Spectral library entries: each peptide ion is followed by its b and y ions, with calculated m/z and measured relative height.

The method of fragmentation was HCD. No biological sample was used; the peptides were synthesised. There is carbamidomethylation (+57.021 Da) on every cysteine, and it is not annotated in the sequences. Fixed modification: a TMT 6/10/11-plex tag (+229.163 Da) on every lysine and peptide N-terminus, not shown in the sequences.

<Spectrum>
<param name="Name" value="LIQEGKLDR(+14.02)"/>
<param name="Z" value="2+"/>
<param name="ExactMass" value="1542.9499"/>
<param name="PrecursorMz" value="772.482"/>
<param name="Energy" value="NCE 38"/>
<mzs>189.135 304.162 343.254 416.266 456.338 564.363 584.397 601.359 620.905 678.419 713.440 831.525 960.568 1088.626 1201.710 1355.830</mzs>
<intensities>100 4 72 7 26 5 14 6 3 47 17 17 6 12 25 21</intensities>
<ion>"y1" "y2" "b1" "y5++" "b2" "b6++" "b3" "y8++" "b7++" "b8++" "b4" "y5" "y6" "y7" "y8" "b8"</ion>
</Spectrum>

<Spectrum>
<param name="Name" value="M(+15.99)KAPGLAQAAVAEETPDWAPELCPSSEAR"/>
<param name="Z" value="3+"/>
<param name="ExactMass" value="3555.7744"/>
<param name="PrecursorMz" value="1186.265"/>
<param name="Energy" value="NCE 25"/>
<mzs>175.119 549.263 572.352 573.266 636.381 646.315 671.899 707.418 756.952 792.471 806.346 807.865 856.992 858.388 921.513 972.037 1078.077 1145.526 1171.117 1206.635 1216.563 1319.683 1376.225 1402.642 1614.722 1715.769</mzs>
<intensities>3 3 3 4 4 24 7 20 34 27 15 18 22 5 39 100 16 65 18 60 21 5 7 6 26 4</intensities>
<ion>"y1" "y5" "b7++" "y10++" "b8++" "y6" "b9++" "b10++" "b11++" "b12++" "y7" "y14++" "b13++" "y15++" "b14++" "b15++" "b17++" "y10" "b18++" "b19++" "y11" "b21++" "b22++" "y12" "y14" "y15"</ion>
</Spectrum>

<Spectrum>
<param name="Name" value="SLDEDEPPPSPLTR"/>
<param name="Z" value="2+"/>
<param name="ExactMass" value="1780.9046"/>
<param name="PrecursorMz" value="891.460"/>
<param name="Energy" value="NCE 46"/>
<mzs>175.119 276.167 317.202 389.251 430.286 486.303 545.313 573.336 619.307 670.388 674.356 767.441 789.383 864.494 918.425 993.536 1015.478 1108.563 1237.606</mzs>
<intensities>48 10 63 2 21 27 78 5 2 15 25 21 100 69 44 7 4 2 2</intensities>
<ion>"y1" "y2" "b1" "y3" "b2" "y4" "b3" "y5" "y11++" "y6" "b4" "y7" "b5" "y8" "b6" "y9" "b7" "y10" "y11"</ion>
</Spectrum>

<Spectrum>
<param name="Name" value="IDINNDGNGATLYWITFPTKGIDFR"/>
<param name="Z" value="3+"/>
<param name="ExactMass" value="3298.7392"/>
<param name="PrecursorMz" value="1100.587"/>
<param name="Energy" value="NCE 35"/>
<mzs>175.119 322.187 343.254 437.214 458.281 571.365 581.843 607.320 655.377 685.408 762.443 799.451 855.482 914.478 937.014 971.500 993.556 1079.599 1085.542 1142.564 1162.678 1193.641 1213.601 1309.747 1314.649 1410.794 1427.733 1523.878 1590.796 1709.958</mzs>
<intensities>12 100 16 4 37 16 12 16 7 17 7 13 12 36 7 12 2 12 12 7 43 5 16 17 13 36 11 11 8 7</intensities>
<ion>"y1" "y2" "b1" "y3" "b2" "b3" "y8++" "y5" "y9++" "b4" "y11++" "b5" "y12++" "b6" "y13++" "b7" "y14++" "y16++" "b8" "b9" "y8" "y19++" "b10" "y9" "b11" "y10" "b12" "y11" "b13" "y12"</ion>
</Spectrum>

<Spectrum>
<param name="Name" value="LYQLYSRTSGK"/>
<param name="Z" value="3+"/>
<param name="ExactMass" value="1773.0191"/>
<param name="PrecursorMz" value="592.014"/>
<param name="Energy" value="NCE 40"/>
<mzs>260.668 343.254 376.276 389.243 432.759 433.297 506.318 514.290 520.329 570.832 577.332 621.377 634.376 634.862 699.883 716.393 747.460 777.478 864.510 910.524 997.556 1027.573 1140.657</mzs>
<intensities>2 55 21 3 5 35 48 4 54 10 21 66 100 15 4 41 60 4 5 20 11 9 5</intensities>
<ion>"y3++" "b1" "y1" "y5++" "y6++" "y2" "b2" "y7++" "y3" "y8++" "b7++" "y4" "b3" "y9++" "b10++" "y10++" "b4" "y5" "y6" "b5" "b6" "y7" "y8"</ion>
</Spectrum>

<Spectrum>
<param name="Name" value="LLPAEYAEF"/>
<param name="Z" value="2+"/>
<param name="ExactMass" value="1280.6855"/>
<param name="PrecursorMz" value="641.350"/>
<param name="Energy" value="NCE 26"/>
<mzs>166.086 295.129 343.254 366.166 456.338 624.428 753.471 826.362 916.534 987.571 1116.614</mzs>
<intensities>7 4 2 2 13 8 100 1 39 40 10</intensities>
<ion>"y1" "y2" "b1" "y3" "b2" "b4" "b5" "y7" "b6" "b7" "b8"</ion>
</Spectrum>

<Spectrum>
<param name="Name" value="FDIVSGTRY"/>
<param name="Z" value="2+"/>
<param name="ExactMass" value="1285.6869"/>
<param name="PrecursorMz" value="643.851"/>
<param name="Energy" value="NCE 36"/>
<mzs>182.081 338.182 377.239 439.230 492.266 496.251 553.314 583.283 605.350 682.352 704.418 791.450 795.436 848.472 910.463 949.519</mzs>
<intensities>6 4 14 2 100 6 26 14 64 18 48 20 76 20 28 12</intensities>
<ion>"y1" "y2" "b1" "y3" "b2" "y4" "b8++" "y5" "b3" "y6" "b4" "b5" "y7" "b6" "y8" "b7"</ion>
</Spectrum>

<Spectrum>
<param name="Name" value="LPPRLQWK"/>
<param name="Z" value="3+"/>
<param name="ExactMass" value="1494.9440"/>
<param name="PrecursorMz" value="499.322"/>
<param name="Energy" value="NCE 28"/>
<mzs>343.254 347.234 376.276 402.252 403.776 440.307 467.805 480.303 528.829 560.845 562.355 577.356 690.414 803.498 1153.704</mzs>
<intensities>49 13 26 1 1 4 4 4 5 3 29 100 10 11 2</intensities>
<ion>"b1" "b4++" "y1" "y4++" "b5++" "b2" "b6++" "y5++" "y6++" "b7++" "y2" "y7++" "y3" "y4" "y7"</ion>
</Spectrum>

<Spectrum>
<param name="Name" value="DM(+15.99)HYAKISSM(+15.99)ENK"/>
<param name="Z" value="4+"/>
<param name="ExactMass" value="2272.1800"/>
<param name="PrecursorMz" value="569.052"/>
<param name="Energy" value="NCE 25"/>
<mzs>245.663 315.149 345.197 376.276 383.702 396.681 407.555 427.218 432.200 445.249 474.260 490.319 492.233 503.271 548.973 552.283 595.297 610.829 619.361 629.291 633.311 643.671 667.371 705.905 710.887 741.424 754.403 766.397 822.955 827.920 853.429 892.442 940.461 1053.545</mzs>
<intensities>4 43 52 30 17 52 30 13 22 52 35 48 4 17 22 30 57 9 43 35 26 74 13 39 13 100 17 9 35 4 22 9 22 9</intensities>
<ion>"y2++" "b3++" "b1" "y1" "y4++" "b4++" "b6+++" "y5++" "b5++" "b7+++" "b8+++" "y2" "b2" "b9+++" "y10+++" "b10+++" "b11+++" "b6++" "y3" "b3" "b12+++" "y12+++" "b7++" "y8++" "b8++" "y9++" "b9++" "y4" "y10++" "b10++" "y5" "b11++" "y6" "y7"</ion>
</Spectrum>

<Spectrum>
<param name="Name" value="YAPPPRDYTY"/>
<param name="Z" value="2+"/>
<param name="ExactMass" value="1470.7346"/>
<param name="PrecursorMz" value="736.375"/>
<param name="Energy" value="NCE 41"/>
<mzs>182.081 283.129 393.234 456.269 464.271 513.782 561.323 717.320 814.373 911.426 1008.479 1079.516</mzs>
<intensities>5 5 62 3 100 6 10 2 7 11 19 10</intensities>
<ion>"y1" "y2" "b1" "b6++" "b2" "b7++" "b3" "y5" "y6" "y7" "y8" "y9"</ion>
</Spectrum>